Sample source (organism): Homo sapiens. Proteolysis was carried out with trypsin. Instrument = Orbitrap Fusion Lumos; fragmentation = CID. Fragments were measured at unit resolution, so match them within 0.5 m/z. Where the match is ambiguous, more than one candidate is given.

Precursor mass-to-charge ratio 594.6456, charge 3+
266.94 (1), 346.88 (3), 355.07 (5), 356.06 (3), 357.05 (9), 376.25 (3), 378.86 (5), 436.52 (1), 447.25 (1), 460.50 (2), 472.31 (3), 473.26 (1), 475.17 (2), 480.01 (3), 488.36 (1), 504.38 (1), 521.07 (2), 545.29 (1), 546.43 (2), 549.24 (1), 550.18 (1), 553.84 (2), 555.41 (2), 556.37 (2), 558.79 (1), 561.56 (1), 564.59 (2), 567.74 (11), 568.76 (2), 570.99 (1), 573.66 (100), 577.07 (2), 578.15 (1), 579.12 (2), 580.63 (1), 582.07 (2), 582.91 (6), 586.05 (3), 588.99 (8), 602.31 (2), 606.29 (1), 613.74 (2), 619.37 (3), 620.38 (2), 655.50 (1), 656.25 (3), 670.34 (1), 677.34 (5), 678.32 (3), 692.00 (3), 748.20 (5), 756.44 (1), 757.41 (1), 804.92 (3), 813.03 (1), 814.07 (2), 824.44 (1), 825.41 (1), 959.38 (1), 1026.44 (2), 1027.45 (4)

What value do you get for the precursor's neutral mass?
It is 1780.915 Da, since (m/z − 1.00728) × 3 gives that value.

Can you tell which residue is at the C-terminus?
Arginine, R.

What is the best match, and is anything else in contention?
(tmt)-FTAGAFSDHM(ox)ALLR
Assignment confidence: secure, 99%
Other possibilities: n/a

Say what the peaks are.
  378.86 y6 2+
  472.31 y4
  480.01 y8 2+
  573.66 b9-H2O 2+
  619.37 y5
  677.34 b5
  1026.44 b8

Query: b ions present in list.
b5 and b8.

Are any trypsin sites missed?
Zero missed sites.

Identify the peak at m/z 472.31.
The peak at m/z 472.31 is y4: the last 4 residues (ALLR), charge 1+.

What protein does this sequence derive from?
3'-5' RNA helicase YTHDC2 (YTHDC2, Q9H6S0), residues 889 to 902.